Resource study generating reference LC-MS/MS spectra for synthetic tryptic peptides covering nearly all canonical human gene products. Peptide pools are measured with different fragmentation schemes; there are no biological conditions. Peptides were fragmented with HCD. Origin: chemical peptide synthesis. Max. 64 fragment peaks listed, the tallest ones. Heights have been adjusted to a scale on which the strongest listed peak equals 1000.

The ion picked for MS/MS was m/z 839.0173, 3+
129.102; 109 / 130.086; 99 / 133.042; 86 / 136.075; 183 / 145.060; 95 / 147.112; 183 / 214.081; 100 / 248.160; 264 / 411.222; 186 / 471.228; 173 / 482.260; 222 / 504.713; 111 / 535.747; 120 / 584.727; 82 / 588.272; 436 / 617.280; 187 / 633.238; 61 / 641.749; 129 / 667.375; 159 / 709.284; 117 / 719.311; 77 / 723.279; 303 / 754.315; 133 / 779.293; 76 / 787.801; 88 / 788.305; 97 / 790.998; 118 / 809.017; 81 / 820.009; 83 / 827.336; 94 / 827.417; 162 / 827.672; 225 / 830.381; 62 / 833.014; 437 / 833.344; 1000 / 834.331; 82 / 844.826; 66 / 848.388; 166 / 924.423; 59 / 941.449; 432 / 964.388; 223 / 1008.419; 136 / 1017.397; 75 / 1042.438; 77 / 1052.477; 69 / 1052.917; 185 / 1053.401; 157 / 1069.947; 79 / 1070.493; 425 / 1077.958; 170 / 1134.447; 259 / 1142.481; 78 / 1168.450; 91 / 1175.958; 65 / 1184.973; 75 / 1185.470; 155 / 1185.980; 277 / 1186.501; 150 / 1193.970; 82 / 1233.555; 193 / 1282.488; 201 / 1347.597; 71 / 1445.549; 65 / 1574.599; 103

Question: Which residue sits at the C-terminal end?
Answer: Lysine, written K.

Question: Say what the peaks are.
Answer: 129.102 [y(1)-H2O], 130.086 [y(1)-NH3], 133.042 [immonium C(cam)], 136.075 [immonium Y], 145.060 [b(2)], 147.112 [y(1)], 214.081 [b(3)-H2O], 248.160 [y(2)], 411.222 [y(3)], 471.228 [y(8)++], 482.260 [y(4)], 504.713 [b(9)++], 535.747 [y(9)++], 584.727 [b(10)++], 588.272 [b(6)], 617.280 [y(10)++], 633.238 [b(11)-NH3++], 641.749 [b(11)++], 667.375 [y(6)], 723.279 [b(12)++], 754.315 [y(12)++], 779.293 [b(13)-NH3++], 787.801 [b(13)++], 788.305 [b(13)++ isotope], 790.998 [y(19)+++], 820.009 [y(20)+++], 830.381 [b(8)-H2O], 833.014 [parent-H2O+++], 833.344 [parent-NH3+++], 834.331 [y(13)++], 844.826 [b(14)++], 848.388 [b(8)], 924.423 [y(8)-NH3], 941.449 [y(8)], 964.388 [y(15)++], 1008.419 [b(9)], 1017.397 [b(17)++], 1042.438 [y(16)++], 1052.477 [y(9)-H2O], 1052.917 [b(18)++], 1070.493 [y(9)], 1077.958 [y(17)++], 1134.447 [b(19)++], 1142.481 [y(18)++], 1168.450 [b(10)], 1175.958 [b(20)-H2O++], 1184.973 [b(20)++], 1185.470 [b(20)++ isotope], 1185.980 [b(20)++ 2nd isotope], 1233.555 [y(10)], 1282.488 [b(11)], 1347.597 [y(11)], 1445.549 [b(12)], 1574.599 [b(13)]

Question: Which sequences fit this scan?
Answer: GSSEARPYC[Carbamidomethyl]C[Carbamidomethyl]NYENC[Carbamidomethyl]GKAYTK (almost certain)